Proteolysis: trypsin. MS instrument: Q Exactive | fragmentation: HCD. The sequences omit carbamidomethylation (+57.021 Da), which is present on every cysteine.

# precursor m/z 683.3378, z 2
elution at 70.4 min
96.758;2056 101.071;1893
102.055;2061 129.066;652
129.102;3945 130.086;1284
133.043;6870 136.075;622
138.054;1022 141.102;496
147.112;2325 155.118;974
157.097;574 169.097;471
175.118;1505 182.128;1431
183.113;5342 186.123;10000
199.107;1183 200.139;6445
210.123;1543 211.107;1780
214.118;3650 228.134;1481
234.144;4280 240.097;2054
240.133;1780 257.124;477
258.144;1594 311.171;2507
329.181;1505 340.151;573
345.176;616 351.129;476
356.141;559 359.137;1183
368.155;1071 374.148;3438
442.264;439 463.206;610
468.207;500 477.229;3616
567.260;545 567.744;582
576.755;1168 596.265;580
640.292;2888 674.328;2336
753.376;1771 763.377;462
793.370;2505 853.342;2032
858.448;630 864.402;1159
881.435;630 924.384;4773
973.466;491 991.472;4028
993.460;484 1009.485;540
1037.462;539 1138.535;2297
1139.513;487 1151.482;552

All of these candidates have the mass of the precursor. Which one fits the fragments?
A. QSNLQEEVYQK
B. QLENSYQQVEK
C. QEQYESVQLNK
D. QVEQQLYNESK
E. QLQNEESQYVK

Option D: QVEQQLYNESK. Matching b and y ions: 1 for A, 2 for B, 1 for C, 9 for D and 2 for E.

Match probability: 99%
Annotation: 101.071 -> a1 | 102.055 -> E immonium | 129.102 -> y1-H2O | 130.086 -> y1-NH3 | 136.075 -> Y immonium | 147.112 -> y1 | 200.139 -> a2 | 210.123 -> b2-H2O | 211.107 -> b2-NH3 | 228.134 -> b2 | 234.144 -> y2 | 329.181 -> a3 | 340.151 -> b3-NH3 | 345.176 -> y3-H2O | 468.207 -> b4-NH3 | 477.229 -> y4 | 596.265 -> b5-NH3 | 640.292 -> y5 | 674.328 -> precursor-H2O(2+) | 753.376 -> y6 | 864.402 -> y7-NH3 | 881.435 -> y7 | 1009.485 -> y8 | 1138.535 -> y9